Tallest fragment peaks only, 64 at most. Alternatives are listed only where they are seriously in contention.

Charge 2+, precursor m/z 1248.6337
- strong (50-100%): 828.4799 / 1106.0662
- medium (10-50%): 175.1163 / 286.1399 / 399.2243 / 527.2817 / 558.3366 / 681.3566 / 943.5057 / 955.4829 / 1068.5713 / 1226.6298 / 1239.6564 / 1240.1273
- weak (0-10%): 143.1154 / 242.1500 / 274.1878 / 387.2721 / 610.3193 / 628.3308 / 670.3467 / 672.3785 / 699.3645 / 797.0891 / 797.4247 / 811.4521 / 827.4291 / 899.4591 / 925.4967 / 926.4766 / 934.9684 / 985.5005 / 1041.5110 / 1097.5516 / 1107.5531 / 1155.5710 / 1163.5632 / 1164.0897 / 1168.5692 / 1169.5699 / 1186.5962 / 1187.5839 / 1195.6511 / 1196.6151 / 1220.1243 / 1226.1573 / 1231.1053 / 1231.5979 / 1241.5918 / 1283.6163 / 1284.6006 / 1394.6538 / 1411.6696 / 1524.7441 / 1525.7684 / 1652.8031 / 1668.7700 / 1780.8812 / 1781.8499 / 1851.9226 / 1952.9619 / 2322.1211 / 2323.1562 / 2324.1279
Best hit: (cam)-IDLQTAQQLQNQDDNRGNIVR
Conf.: medium
Neutral mass: 2495.253 Da
Peak annotations:
mz,ion
143.1154,a1
175.1163,y1
242.1500,int(LQ)
274.1878,y2
286.1399,b2
387.2721,y3
399.2243,b3
527.2817,b4
558.3366,y5
610.3193,b5-H2O
628.3308,b5
681.3566,b6-H2O
699.3645,b6
811.4521,y7-NH3
827.4291,b7
828.4799,y7
899.4591,y15 2+
925.4967,y8-H2O
926.4766,y8-NH3
934.9684,y16 2+
943.5057,y8
955.4829,b8
985.5005,y17 2+
1041.5110,y9-NH3
1068.5713,b9
1097.5516,y19-NH3 2+
1106.0662,y19 2+
1168.5692,y10-H2O
1169.5699,y10-NH3
1186.5962,y10
1196.6151,b10
1240.1273,prec-NH3 2+
1283.6163,y11-NH3
1411.6696,y12-NH3
1524.7441,y13-NH3
1652.8031,y14-NH3
1668.7700,b14
1780.8812,y15-NH3
1851.9226,y16-NH3
1952.9619,y17-NH3
2322.1211,b20

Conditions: In terms of species, the sample is from Arabidopsis thaliana. Sample conditions: strain: Columbia-0; material: germinating seeds; genotype: wild type; extract: total protein, chloroform/methanol precipitation, tryptic digest. Enzyme used for proteolysis: trypsin. Instrument = Q Exactive HF; fragmentation = HCD.